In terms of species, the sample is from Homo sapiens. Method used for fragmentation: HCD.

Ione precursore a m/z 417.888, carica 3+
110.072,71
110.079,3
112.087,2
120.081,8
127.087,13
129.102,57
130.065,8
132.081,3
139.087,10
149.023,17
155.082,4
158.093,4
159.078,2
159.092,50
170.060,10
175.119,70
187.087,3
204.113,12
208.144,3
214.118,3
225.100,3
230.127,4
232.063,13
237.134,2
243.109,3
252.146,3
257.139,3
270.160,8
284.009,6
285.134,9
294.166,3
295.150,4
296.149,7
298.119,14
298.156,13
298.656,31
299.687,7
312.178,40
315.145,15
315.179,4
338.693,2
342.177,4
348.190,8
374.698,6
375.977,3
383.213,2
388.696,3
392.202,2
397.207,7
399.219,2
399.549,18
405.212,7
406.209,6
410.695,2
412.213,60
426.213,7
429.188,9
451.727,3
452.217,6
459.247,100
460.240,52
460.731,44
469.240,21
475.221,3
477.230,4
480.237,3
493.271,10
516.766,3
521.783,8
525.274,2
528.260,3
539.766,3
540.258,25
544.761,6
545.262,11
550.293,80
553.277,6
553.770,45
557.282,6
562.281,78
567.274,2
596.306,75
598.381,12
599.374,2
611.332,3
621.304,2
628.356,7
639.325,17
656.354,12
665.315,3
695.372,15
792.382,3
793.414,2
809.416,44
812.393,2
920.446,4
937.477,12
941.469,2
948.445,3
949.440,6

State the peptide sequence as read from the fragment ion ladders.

The precursor has m/z 417.888 and charge 3+, which gives a neutral mass of 1250.642 Da.

Here is the y series, read from the C-terminus and starting from water plus a proton (19.018):
y1 175.119: +156.101 = R
y2 312.178: +137.059 = H
y3 459.247: +147.069 = F
y4 596.306: +137.059 = H
y5 695.372: +99.066 = V
y6 809.416: +114.044 = N
y7 937.477: +128.061 = Q
From the last y ion up to MH+: 314.17 = a gap, perhaps K + W

b ladder, read from the N-terminal end, beginning with a proton (1.007):
b2 315.179: +314.172 = a gap, perhaps K + W
b4 557.282: +242.103 = a gap, perhaps N + Q
b5 656.354: +99.072 = V
b6 793.414: +137.060 = H
Step from the last b ion to MH+ less water: 440.22 = a gap of unknown composition

These singly charged ions give only part of the sequence: [314.172 Da]QNVHFHR.

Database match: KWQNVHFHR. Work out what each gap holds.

314.172 Da is KW, whose residues add up to 314.174.
Whole peptide: calculated 1250.642 Da, measured 1250.642.

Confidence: 99%
Matched peaks: y1 at 175.119; y2 at 312.178; y3 at 459.247; y3 2+ at 230.127; y4 at 596.306; y4 2+ at 298.656; y5 at 695.372; y5 2+ at 348.190; y6 at 809.416; y6 2+ at 405.212; y7 at 937.477; y7 2+ at 469.240; y8 2+ at 562.281; b2 at 315.179; b2 2+ at 158.093; b4 at 557.282; b5 at 656.354; b6 at 793.414; b6 2+ at 397.207; y2-H2O at 294.166; y2-NH3 at 295.150; y7-NH3 at 920.446; y7-NH3 2+ at 460.731; y8-NH3 2+ at 553.770; b2-NH3 at 298.156; b3-NH3 at 426.213; b4-NH3 at 540.258; b5-NH3 at 639.325; b6-NH3 2+ at 388.696; a5 at 628.356; precursor-NH3 3+ at 412.213; internal NV at 214.118; internal VH at 237.134; internal QN at 243.109; internal HF-CO at 257.139; internal HF at 285.134; internal WQ at 315.145; internal QNV at 342.177; internal WQN at 429.188; internal WQNV at 528.260; H immonium at 110.072; R-NH3 immonium at 112.087; F immonium at 120.081; W immonium at 159.092